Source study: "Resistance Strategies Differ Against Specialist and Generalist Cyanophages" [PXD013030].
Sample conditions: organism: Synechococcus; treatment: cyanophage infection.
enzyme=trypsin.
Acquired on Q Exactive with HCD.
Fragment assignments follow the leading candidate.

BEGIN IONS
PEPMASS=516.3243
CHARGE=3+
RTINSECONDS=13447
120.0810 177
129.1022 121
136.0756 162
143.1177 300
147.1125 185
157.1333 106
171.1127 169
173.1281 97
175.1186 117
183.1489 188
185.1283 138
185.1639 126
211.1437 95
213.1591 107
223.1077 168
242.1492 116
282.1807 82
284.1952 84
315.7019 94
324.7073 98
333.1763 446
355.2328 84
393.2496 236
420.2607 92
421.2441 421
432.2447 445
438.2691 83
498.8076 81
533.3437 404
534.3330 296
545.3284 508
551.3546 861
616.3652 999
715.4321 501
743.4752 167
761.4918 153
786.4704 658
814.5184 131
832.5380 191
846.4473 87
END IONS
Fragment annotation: 616.3652: y6, 551.3546: b5, 786.4704: y8, 545.3284: y5, 715.4321: y7, 333.1763: y3, 432.2447: y4, 421.2441: b4-NH3, 533.3437: b5-H2O, 143.1177: int. AV-CO, 534.3330: b5-NH3, 183.1489: int. PL-CO, 147.1125: y1, 171.1127: int. AV, 743.4752: b7-H2O, 761.4918: b7, 185.1283: int. IA, 814.5184: b8-H2O, 185.1639: int. LV-CO, 129.1022: y1-H2O, 242.1492: int. AVA, 213.1591: int. LV, 157.1333: int. IA-CO, 211.1437: int. PL, 420.2607: b4-H2O, 284.1952: int. IAV, 355.2328: int. IAVA, 438.2691: b4, 282.1807: int. PIA, 498.8076: y10 2+
Top hit: QPLVLPIAVALVGEK (prob. 99%)
Calculated monoisotopic mass: 1545.9494 Da
Explained intensity: 85%
Backbone bonds with an ion: 9 of 14
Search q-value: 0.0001
Residues whose order the peaks leave open: Q1-V4, P6-I7, G13-E14